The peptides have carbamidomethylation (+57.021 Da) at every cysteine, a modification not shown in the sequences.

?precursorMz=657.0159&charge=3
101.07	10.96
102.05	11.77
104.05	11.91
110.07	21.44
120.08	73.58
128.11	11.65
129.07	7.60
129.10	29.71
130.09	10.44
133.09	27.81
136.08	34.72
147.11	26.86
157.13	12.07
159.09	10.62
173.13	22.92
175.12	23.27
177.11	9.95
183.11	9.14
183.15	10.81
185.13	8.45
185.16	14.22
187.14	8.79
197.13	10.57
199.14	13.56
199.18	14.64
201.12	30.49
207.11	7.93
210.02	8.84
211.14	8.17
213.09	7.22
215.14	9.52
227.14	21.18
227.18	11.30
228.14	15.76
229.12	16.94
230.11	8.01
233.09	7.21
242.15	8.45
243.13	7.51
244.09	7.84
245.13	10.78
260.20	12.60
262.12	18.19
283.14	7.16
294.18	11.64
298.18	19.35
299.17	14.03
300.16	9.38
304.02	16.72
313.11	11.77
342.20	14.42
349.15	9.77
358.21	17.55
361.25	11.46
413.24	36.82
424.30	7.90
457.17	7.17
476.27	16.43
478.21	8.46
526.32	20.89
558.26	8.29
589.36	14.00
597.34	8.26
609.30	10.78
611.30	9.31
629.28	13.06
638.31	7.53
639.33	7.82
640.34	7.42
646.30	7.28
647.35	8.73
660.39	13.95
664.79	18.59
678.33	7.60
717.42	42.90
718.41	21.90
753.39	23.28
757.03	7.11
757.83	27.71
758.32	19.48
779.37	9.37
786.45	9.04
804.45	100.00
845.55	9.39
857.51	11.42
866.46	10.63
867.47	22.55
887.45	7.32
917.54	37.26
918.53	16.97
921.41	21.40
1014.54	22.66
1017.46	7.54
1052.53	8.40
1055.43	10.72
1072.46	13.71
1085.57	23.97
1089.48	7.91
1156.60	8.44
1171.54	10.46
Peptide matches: {"FNSFINESLLSGAIDTLK": "99%"}
PTMs: none; Formula: C89H141N21O29; Calculated monoisotopic mass: 1968.0204 Da; Error: +2.8 ppm; Matched intensity: 32%; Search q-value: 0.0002; Precursor neutral mass: 1968.026 Da; Order not shown by the fragments: F1-N2, F4-I5, N6-L9
Peaks accounted for: 804.45 [y8], 120.08 [Imm-F], 717.42 [y7], 917.54 [y9], 129.10 [y1-H2O], 147.11 [y1], 921.41 [b8-H2O], 262.12 [b2], 476.27 [y4], 589.36 [y5], 660.39 [y6], 260.20 [y2], 102.05 [Imm-E], 361.25 [y3], 609.30 [b5], 130.09 [y1-NH3], 349.15 [b3], 300.16 [internal-AID], 786.45 [y8-H2O], 478.21 [b4-H2O], 242.15 [internal-GAI], 1052.53 [b9]

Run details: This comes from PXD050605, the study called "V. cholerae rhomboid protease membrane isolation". The specimen is from Vibrio cholerae O1 biovar El Tor str. N16961. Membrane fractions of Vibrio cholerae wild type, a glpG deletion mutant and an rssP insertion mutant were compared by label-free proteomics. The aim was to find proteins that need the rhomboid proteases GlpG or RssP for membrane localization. Recorded for this sample: strain: N16961; material: membrane fraction; fraction: gel band 10. The peptides result from digestion with trypsin. Which instrument? Orbitrap Fusion Lumos.